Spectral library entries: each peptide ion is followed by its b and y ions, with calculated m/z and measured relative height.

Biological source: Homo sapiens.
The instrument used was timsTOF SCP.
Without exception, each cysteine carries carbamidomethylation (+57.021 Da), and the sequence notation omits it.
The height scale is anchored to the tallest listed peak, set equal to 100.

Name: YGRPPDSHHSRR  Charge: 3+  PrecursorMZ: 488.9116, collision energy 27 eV
377.193 50 b3
390.205 79 y6++
474.246 29 b4
524.241 100 b9++
555.311 98 y4
686.326 29 b6
773.358 60 b7
910.417 39 b8

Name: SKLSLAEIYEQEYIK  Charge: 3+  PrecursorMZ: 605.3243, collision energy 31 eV
260.197 40 y2
329.218 53 b3
365.211 12 b7++
416.250 40 b4
421.753 45 b8++
423.260 64 y3
486.737 49 y7++
503.284 54 b9++
529.334 24 b5
543.279 60 y8++
552.303 90 y4
567.806 54 b10++
600.372 100 b6
680.361 57 y5
729.414 98 b7
809.404 74 y6
842.498 49 b8
972.467 71 y7
1005.562 22 b9
1085.551 43 y8
1214.594 39 y9

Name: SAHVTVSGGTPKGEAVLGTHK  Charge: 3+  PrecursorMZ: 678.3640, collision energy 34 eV
284.172 38 y2
296.135 100 b3
395.204 30 b4
442.241 8 y4
496.251 49 b5
555.325 25 y5
568.825 55 y11++
595.320 30 b6
654.393 39 y6
676.370 41 y14++
682.352 14 b7
690.349 35 b15++
719.886 39 y15++
725.430 42 y7
739.373 34 b8
739.884 38 b16++
769.420 27 y16++
796.426 4 b17++
819.944 44 y17++
869.478 50 y18++
875.460 38 b19++
911.495 29 y9
1039.589 25 y10
1136.642 21 y11

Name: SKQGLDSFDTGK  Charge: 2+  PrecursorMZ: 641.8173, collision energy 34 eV
305.182 44 y3
344.193 51 b3
420.209 83 y4
514.298 52 b5
567.277 88 y5
654.309 37 y6
716.357 71 b7
769.336 100 y7
882.420 51 y8
939.442 69 y9
978.453 63 b9
1067.500 44 y10
1079.500 46 b10
1136.522 56 b11

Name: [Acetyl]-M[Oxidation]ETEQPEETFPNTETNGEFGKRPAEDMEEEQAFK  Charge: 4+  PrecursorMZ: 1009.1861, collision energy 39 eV
319.096 40 b2
420.144 41 b3
549.186 100 b4
677.245 48 b5
1011.445 4 y8

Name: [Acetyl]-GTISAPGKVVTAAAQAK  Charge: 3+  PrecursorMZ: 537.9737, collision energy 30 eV
218.150 55 y2
346.208 60 y3
377.708 66 b8++
417.246 79 y4
488.283 78 y5
559.320 100 y6
598.338 71 b13++
606.359 52 y13++
660.367 53 y7
733.404 66 b16++
754.409 77 b8
759.436 30 y8
853.478 12 b9
858.504 45 y9

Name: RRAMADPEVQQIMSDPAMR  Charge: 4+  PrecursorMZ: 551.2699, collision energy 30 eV
351.179 100 b6++
377.197 50 y3
464.227 98 b8++
474.249 71 y4
513.761 44 b9++
577.790 49 b10++
641.820 3 b11++
676.308 27 y6
701.351 28 b6
751.361 25 y13++
807.349 33 y7
927.447 35 b8

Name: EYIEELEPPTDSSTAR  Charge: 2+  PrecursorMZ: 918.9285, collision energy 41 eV
293.113 100 b2
535.240 34 b4
737.342 97 y7
931.448 26 y9
1173.575 29 y11

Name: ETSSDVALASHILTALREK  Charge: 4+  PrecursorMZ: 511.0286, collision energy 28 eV
405.162 9 b4
415.758 17 y7++
432.257 21 y3
540.830 90 y9++
545.341 77 y4
584.346 100 y10++
616.378 74 y5
619.864 71 y11++
676.406 79 y12++
711.925 84 y13++
717.425 82 y6
761.459 93 y14++
818.973 61 y15++
830.509 46 y7
943.594 47 y8
1080.652 67 y9

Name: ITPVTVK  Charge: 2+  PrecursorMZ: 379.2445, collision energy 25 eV
246.181 6 y2
347.229 31 y3
411.260 6 b4
446.297 39 y4
543.350 100 y5
644.398 15 y6

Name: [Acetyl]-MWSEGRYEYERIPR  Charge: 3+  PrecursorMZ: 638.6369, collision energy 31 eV
272.172 52 y2
360.138 42 b2
385.256 40 y3
417.235 100 y6++
447.170 56 b3
563.288 49 y8++
669.849 77 y10++
687.277 20 b10++
870.396 86 b13++
870.926 61 y13++
1081.441 46 b8

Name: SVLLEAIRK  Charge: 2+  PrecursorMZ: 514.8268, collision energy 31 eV
300.192 30 b3
413.276 52 b4
416.298 19 y3
487.335 24 y4
542.318 21 b5
616.378 100 y5
729.462 37 y6
842.546 24 y7

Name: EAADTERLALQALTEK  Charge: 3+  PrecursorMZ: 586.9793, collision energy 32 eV
276.155 56 y2
377.203 24 y3
401.737 85 y7++
490.287 42 y4
535.777 62 b10++
561.324 61 y5
571.848 45 y10++
599.807 62 b11++
635.325 49 b12++
636.370 53 y11++
686.893 41 y12++
689.383 78 y6
742.391 45 b14++
744.407 56 y13++
779.925 54 y14++
802.467 52 y7
815.444 100 y15++
873.504 45 y8
957.464 28 b9
986.588 56 y9

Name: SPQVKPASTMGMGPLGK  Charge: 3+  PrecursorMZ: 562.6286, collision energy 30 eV
204.134 14 y2
301.670 24 y6++
313.151 14 b3
317.218 13 y3
319.187 31 b6++
330.181 20 y7++
354.706 20 b7++
395.701 14 y8++
398.222 29 b8++
412.219 33 b4
414.271 24 y4
446.225 34 y9++
448.745 24 b9++
471.293 52 y5
514.266 19 b10++
540.314 23 b5
542.776 20 b11++
573.786 21 y12++
602.333 32 y6
636.807 4 b13++
637.367 12 b6
637.833 16 y13++
659.354 100 y7
687.368 24 y14++
708.404 13 b7
751.397 24 y15++
790.395 59 y8
795.436 14 b8
799.923 29 y16++
891.443 18 y9
896.484 24 b9
978.475 9 y10
1049.512 15 y11
1084.546 16 b11
1146.565 13 y12